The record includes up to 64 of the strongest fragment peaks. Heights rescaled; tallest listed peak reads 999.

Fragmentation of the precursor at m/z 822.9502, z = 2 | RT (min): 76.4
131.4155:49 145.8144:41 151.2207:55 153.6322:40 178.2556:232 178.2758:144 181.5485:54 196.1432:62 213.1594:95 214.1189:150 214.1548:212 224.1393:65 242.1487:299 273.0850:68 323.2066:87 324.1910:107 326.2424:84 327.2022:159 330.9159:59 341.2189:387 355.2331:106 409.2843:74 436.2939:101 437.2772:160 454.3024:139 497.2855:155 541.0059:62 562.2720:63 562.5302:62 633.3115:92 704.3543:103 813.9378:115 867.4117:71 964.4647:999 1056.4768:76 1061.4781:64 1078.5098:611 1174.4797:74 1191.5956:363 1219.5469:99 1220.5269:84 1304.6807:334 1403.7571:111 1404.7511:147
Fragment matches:
  964.4647 y8+
  1078.5098 y9+
  341.2189 b3+
  1191.5956 y10+
  1304.6807 y11+
  242.1487 b2+
  214.1548 a2+
  437.2772 b4-NH3+
  1404.7511 y12+ M+1
  454.3024 b4+
  813.9378 parent-H2O++
  1403.7571 y12+
  324.1910 b3-NH3+
  704.3543 y6+
  436.2939 b4-H2O+
  213.1594 internal LV
  633.3115 y5+
  323.2066 b3-H2O+
  326.2424 internal LVL
  867.4117 y7+
  224.1393 b2-H2O+
  1061.4781 y9-NH3+
  562.2720 y4+
Peptide call: QLVLLNPYAALC(+57.02)NR
Confidence: 99%
Not ruled out: none in contention
Formula: C73H121N21O20S; Calculated monoisotopic mass: 1643.8817 Da; Cleavages seen: 9 of 13; Organism: Mus musculus; Order not shown by the fragments: Q1-L2, L11-R14

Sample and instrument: Sample source (organism): Mus musculus. Recorded for this sample: material: liver; time: adult; extract: 80S ribosome (monosome) proteins. Enzymatic digestion was performed using trypsin. Recorded with HCD fragmentation (instrument: Orbitrap Fusion Lumos).